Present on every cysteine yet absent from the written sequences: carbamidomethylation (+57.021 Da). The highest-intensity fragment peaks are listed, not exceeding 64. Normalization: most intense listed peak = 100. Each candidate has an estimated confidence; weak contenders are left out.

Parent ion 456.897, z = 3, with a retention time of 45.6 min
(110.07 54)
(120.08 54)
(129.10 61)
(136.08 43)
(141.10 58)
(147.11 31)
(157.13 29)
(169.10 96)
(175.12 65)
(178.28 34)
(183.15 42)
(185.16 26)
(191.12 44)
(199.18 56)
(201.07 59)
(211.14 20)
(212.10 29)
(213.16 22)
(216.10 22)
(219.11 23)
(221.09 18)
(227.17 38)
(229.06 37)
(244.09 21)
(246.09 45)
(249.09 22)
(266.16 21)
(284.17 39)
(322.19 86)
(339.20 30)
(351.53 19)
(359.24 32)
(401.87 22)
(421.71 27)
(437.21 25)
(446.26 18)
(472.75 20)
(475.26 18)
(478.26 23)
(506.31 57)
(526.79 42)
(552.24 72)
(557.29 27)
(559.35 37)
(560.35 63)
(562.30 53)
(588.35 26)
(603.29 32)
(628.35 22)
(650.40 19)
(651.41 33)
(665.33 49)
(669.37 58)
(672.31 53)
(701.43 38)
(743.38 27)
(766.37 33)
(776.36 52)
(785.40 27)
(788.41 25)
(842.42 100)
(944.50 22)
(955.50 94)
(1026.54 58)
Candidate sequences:
- MNPALGIDCLHK	near certain, 99%
Modifications: only the fixed ones | Formula: C58H97N17O17S2 | Matched intensity: 31% | Bond coverage: 9 of 11 | Observed mass: 1367.669 Da | Order not shown by the fragments: M1-N2, C9-L10
Peak labels:
m/z 110.07: Imm-H
m/z 129.10: y1-H2O
m/z 147.11: y1
m/z 229.06: b2-NH3
m/z 246.09: b2
m/z 266.16: y2-H2O
m/z 284.17: y2
m/z 339.20: internal-PALG
m/z 421.71: y7++
m/z 478.26: y8++
m/z 557.29: y4
m/z 562.30: y10++
m/z 672.31: y5
m/z 785.40: y6
m/z 842.42: y7
m/z 955.50: y8
m/z 1026.54: y9

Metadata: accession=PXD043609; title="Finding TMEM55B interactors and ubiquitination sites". Source organism: Homo sapiens. Recorded for this sample: strain: U2OS; material: cells; genotype: overexpression of TMEM55B-GFP; extract: GFP immunoprecipitation, gel bands. The peptides come from proteins digested with trypsin. Instrument: Orbitrap Fusion Lumos; fragmentation: HCD.